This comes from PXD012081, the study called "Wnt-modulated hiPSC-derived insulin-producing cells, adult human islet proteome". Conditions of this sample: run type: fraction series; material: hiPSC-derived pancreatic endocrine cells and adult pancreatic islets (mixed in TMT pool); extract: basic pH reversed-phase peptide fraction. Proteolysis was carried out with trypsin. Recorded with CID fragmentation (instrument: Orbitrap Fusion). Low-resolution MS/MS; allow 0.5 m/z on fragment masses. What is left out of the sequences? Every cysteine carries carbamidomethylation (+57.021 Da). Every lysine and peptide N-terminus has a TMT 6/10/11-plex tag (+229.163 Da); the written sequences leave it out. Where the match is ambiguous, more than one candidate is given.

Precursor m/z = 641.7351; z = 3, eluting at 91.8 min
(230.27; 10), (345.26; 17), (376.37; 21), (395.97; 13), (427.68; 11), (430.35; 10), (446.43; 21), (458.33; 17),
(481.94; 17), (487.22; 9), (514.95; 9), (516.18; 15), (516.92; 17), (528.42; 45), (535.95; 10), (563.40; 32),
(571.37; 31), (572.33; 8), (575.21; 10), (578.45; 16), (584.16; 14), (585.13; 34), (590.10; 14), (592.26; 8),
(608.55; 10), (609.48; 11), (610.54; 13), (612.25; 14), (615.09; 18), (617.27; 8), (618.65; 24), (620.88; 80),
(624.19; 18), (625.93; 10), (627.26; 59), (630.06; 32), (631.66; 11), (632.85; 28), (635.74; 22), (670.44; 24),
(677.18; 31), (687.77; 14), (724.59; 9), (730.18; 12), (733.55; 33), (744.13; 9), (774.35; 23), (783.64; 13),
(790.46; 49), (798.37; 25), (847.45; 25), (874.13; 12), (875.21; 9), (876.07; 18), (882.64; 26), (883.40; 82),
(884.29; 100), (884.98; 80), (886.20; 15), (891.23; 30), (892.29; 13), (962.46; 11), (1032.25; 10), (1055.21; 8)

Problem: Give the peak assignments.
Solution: 376.37 = y1, 733.55 = y2, 395.97 = y3²⁺, 962.46 = y5, 481.94 = y5²⁺, 563.40 = y6²⁺, 627.26 = y7²⁺, 677.18 = y8²⁺, 345.26 = b1, 458.33 = b2, 571.37 = b3, 670.44 = b4, 798.37 = b5, 516.92 = b7²⁺, 774.35 = b10²⁺, 430.35 = a2, 790.46 = y3 or y10²⁺, 572.33 = b3 isotope

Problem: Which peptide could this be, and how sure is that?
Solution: {"DLLVQYATGKK": "near certain, 99%"}

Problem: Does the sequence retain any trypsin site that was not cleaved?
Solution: 1, located after K10.

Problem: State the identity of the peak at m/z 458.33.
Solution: The peak at m/z 458.33 is assigned to b2, which represents the first 2 residues (DL), charge 1+.

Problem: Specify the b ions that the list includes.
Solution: b1, b2, b3, b4, b5, b7 and b10.